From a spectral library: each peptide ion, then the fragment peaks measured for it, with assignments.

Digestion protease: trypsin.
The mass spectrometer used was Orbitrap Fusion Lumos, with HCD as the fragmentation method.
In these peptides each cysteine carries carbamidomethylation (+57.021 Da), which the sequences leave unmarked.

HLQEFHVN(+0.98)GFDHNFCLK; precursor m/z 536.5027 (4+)
110.072,56 "immonium H"
120.081,36 "immonium F"
129.102,16 "y1-H2O"
147.113,13 "y1"
148.443,22
148.465,10
159.091,15
201.123,14
219.149,10
223.155,14 "a2"
227.176,10
229.118,13
233.165,46
237.124,23
251.150,16 "b2"
261.162,25
281.050,12
299.063,22
382.695,16
395.203,12
396.694,25 "b6(2+)"
409.703,13 "y6(2+)"
415.198,13
488.225,10 "b12(3+)"
503.106,10
503.743,13 "b8(2+)"
508.253,14 "b4"
526.234,20 "b13(3+)"
532.249,25 "b9(2+)"
532.499,28
545.918,11 "y13(3+)"
546.256,13 "y13(3+) iso1"
549.752,12
558.268,43
567.298,11 "y4"
569.263,24 "y9(2+)"
573.344,17
598.271,10
614.796,15
623.295,10
623.802,35
625.945,14
626.778,30 "y10(2+)"
628.603,14 "b15(3+)"
654.880,15
655.307,25
657.336,25
663.298,28 "b11(2+)"
664.326,16
671.812,11
672.311,12
672.830,25
673.334,100
676.318,11 "y11(2+)"
676.806,14
681.339,24 "y5"
681.864,10
746.870,43
747.905,32
748.407,35
801.408,17
843.414,30
958.444,14
1117.555,10
How sure: secure, 99%

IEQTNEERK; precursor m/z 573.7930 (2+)
119.596,3
129.065,4
129.102,5 "y1-H2O"
136.902,4
147.113,5 "y1"
178.225,12
215.121,4
215.140,43 "a2"
243.135,46 "b2"
258.109,6 "int. EQ"
303.216,10 "y2"
321.685,4
371.192,17 "b3"
379.466,5
432.261,9 "y3"
435.209,10
443.724,31 "y7-H2O(2+)"
444.217,49 "y7-NH3(2+)"
452.730,71 "y7(2+)"
478.787,8
499.732,8
508.247,39 "y8-H2O(2+)"
517.249,61 "y8(2+)"
537.711,7
537.792,13
555.794,9
561.303,11 "y4"
564.787,26 "parent-H2O(2+)"
565.282,28 "parent-NH3(2+)"
648.297,6
675.343,25 "y5"
759.367,8 "y6-NH3"
776.394,82 "y6"
886.451,14 "y7-H2O"
887.422,18 "y7-NH3"
904.451,100 "y7"
987.650,6
1015.491,7 "y8-H2O"
1016.470,7 "y8-NH3"
1033.492,42 "y8"
How sure: secure, 99%

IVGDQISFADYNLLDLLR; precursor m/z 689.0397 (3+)
120.082,23 "immonium F"
120.089,5
122.463,4
133.861,4
136.076,46 "immonium Y"
175.118,13 "y1"
178.231,23
185.165,17 "a2"
191.118,5 "int. FA-CO"
201.122,4 "int. IS"
207.113,6
213.159,13 "b2"
219.112,6 "int. FA"
278.114,8 "int. YN"
284.507,4
301.116,6 "int. GDQ"
323.403,5
334.139,6 "int. FAD"
348.695,6
357.196,5
400.186,9 "int. VGDQ"
401.288,23 "y3"
421.725,7
439.228,5
484.000,5
513.270,15 "b5"
516.317,76 "y4"
546.840,6
593.356,6
598.365,6
601.294,6
626.352,19 "b6"
629.400,100 "y5"
695.363,8
696.387,8
713.383,10 "b7"
742.484,39 "y6"
856.527,39 "y7"
867.519,8
1019.588,19 "y8"
1046.521,39 "b10"
1117.595,17 "y9-NH3"
1134.616,23 "y9"
1205.647,18 "y10"
1209.583,7 "b11"
1306.598,6 "b12-NH3"
1323.623,11 "b12"
1353.726,6
1439.760,8 "y12"
How sure: secure, 99%